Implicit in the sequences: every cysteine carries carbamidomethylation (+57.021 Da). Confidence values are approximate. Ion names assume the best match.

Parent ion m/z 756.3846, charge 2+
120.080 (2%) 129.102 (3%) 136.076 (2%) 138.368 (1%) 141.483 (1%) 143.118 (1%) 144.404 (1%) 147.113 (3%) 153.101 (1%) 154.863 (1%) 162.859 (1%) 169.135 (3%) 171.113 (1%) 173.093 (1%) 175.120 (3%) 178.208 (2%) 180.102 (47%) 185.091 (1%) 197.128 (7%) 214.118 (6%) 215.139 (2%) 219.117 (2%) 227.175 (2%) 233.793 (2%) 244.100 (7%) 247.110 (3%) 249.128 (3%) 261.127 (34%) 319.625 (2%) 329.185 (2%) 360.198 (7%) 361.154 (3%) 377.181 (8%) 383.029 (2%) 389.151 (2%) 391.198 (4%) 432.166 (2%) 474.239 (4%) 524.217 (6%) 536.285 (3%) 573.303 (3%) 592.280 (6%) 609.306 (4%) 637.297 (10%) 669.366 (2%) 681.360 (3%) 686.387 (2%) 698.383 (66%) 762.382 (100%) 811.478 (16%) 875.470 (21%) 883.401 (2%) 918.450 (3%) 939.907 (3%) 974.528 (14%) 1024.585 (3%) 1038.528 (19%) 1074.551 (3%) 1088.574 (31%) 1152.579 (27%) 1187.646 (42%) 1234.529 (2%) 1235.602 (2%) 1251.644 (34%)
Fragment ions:
175.120,y1 +R
536.285,y4 +LM[Oxidation]T
762.382,y6 +PE
875.470,y7 +I
1038.528,y8 +Y
1152.579,y9 +N
1251.644,y10 +V
261.127,b2 +LM[Oxidation]
360.198,b3 +V
474.239,b4 +N
637.297,b5 +Y
698.383,y6-CH4SO
974.528,y8-CH4SO
1088.574,y9-CH4SO
1187.646,y10-CH4SO
197.128,b2-CH4SO
573.303,b5-CH4SO
686.387,b6-CH4SO
609.306,a5
214.118,internal-VN
219.117,internal-M[Oxidation]V-CO
247.110,internal-M[Oxidation]V
361.154,internal-M[Oxidation]VN
377.181,internal-VNY
391.198,internal-NYI
524.217,internal-M[Oxidation]VNY
136.076,imm(Y)
Sequences that fit:
#1 LM[Oxidation]VNYIPELM[Oxidation]TR (confident, 99%)
Molecular formula: C66H110N16O20S2
Monoisotopic mass: 1510.7524 Da
Error: +1.5 ppm
Share of listed intensity explained: 77%
Bond coverage: 7 of 11
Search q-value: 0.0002
Precursor neutral mass: 1510.755 Da

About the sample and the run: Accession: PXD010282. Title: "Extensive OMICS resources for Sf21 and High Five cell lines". Species listed for the study: Spodoptera frugiperda and Trichoplusia ni. Sample conditions: strain: High Five; material: cells; extract: tryptic peptides, high pH reversed-phase prefractionated; method: MaxQuant Andromeda peak list, HCD FTMS. The proteins underwent trypsin digestion. Note that fragments of known charge are reported as if singly charged.